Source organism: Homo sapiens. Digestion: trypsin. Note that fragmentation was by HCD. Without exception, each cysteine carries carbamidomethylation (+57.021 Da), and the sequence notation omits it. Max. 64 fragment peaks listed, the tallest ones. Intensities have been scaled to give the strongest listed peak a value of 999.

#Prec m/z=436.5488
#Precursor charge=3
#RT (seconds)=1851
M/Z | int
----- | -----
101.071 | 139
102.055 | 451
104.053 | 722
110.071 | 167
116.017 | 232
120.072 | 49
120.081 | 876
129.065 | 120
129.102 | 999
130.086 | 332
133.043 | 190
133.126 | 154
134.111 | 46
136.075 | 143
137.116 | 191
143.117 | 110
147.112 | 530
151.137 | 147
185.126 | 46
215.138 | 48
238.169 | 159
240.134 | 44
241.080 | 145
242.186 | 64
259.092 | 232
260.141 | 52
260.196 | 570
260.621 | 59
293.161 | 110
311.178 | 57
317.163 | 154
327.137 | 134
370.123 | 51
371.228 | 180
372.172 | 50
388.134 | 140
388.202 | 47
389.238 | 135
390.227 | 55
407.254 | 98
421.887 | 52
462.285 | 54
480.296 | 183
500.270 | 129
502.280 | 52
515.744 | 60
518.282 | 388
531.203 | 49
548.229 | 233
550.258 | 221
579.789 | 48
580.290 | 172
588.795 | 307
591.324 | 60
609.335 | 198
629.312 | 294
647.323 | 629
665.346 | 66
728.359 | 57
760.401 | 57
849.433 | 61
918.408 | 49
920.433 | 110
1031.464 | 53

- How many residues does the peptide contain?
  Peptide length = 10 residues.

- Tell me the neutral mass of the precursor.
  1306.625 Da, calculated as (m/z − 1.00728) × 3.

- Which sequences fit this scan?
  * MKQCLEEELK 99%

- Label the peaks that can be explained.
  {"147.112": "y1", "260.196": "y2", "389.238": "y3", "518.282": "y4", "647.323": "y5", "760.401": "y6", "920.433": "y7", "588.795": "y9++", "260.141": "b2", "388.202": "b3", "548.229": "b4", "129.102": "y1-H2O", "130.086": "y1-NH3", "242.186": "y2-H2O", "371.228": "y3-H2O", "500.270": "y4-H2O", "629.312": "y5-H2O", "1031.464": "y8-NH3", "515.744": "y8-H2O++", "579.789": "y9-H2O++", "580.290": "y9-NH3++", "531.203": "b4-NH3", "241.080": "internal EE-H2O", "259.092": "internal EE", "370.123": "internal EEE-H2O", "372.172": "internal LEE", "388.134": "internal EEE", "101.071": "immonium Q", "102.055": "immonium E", "104.053": "immonium M", "133.043": "immonium C(cam)"}

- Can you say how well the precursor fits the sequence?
  The error is -1.2 ppm, given a calculated m/z of 436.5493.